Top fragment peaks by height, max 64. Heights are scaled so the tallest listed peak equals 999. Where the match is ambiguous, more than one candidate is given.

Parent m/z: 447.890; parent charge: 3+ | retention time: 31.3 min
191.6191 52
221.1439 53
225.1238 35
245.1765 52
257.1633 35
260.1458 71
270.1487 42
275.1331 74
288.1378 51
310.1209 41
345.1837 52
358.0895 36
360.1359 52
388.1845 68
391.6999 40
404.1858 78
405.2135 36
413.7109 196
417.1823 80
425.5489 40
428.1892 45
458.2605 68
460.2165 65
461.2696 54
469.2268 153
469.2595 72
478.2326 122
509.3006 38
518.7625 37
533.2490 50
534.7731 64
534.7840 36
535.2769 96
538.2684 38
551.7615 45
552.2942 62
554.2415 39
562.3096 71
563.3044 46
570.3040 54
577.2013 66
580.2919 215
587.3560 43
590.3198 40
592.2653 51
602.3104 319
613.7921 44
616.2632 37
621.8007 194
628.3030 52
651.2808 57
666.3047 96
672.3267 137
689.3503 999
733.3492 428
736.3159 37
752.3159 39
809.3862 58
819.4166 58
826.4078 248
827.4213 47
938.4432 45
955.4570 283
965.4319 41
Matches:
1. VC[Propionamide]IEHHT[Dehydrated]FFR (prob. 0.85)
Monoisotopic mass: 1340.6448 Da | Matched intensity: 50% | Neutral mass: 1340.648 Da
Peak assignments:
260.1458 int C[Propionamide]I-CO
288.1378 int C[Propionamide]I
345.1837 y5++
413.7109 y6++
417.1823 int C[Propionamide]IE
469.2268 y7-H2O++
469.2595 y3+
478.2326 y7++
534.7731 y8++
535.2769 y4-NH3+
552.2942 y4+
554.2415 int C[Propionamide]IEH
621.8007 y9++
672.3267 y5-NH3+
689.3503 y5+
809.3862 y6-NH3+
826.4078 y6+
938.4432 y7-NH3+
955.4570 y7+

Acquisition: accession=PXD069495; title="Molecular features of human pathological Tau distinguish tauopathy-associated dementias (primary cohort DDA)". Derived from Homo sapiens. The peptides come from proteins digested with trypsin. These spectra were measured on timsTOF Pro.